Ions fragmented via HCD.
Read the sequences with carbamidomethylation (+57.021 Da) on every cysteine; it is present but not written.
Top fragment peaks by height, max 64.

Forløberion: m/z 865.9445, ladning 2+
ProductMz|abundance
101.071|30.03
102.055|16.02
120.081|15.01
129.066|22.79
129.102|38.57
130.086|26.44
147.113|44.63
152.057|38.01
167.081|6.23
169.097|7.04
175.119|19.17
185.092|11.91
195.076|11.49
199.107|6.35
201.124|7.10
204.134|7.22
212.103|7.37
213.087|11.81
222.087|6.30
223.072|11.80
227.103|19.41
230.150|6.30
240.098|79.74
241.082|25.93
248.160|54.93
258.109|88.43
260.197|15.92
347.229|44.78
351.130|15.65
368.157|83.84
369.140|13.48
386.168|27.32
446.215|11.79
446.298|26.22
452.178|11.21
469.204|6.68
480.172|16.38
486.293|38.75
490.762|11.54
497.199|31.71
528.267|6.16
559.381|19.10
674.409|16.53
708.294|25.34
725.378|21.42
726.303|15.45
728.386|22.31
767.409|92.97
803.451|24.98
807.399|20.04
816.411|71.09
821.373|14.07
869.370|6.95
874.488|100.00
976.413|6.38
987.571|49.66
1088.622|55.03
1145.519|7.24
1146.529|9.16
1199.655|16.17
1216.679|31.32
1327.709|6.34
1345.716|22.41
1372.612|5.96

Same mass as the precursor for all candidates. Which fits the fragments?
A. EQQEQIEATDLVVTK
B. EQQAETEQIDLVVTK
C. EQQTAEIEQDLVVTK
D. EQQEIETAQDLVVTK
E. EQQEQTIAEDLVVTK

Chosen: E (EQQEQTIAEDLVVTK).

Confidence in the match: confident
Assignments: imm. Q (101.071) | a1 (102.055) | y1-H2O (129.102) | y1-NH3 (130.086) | y1 (147.113) | int. VT (201.124) | y2-H2O (230.150) | b2-H2O (240.098) | b2-NH3 (241.082) | y2 (248.160) | b2 (258.109) | y3 (347.229) | b3-H2O (368.157) | b3-NH3 (369.140) | b3 (386.168) | y4 (446.298) | b4-H2O (497.199) | y5 (559.381) | y6 (674.409) | b6-H2O (726.303) | y13-H2O^2 (728.386) | y7 (803.451) | y8 (874.488) | y9 (987.571) | y10 (1088.622) | y11-NH3 (1199.655) | y11 (1216.679) | y12-H2O (1327.709) | y12 (1345.716)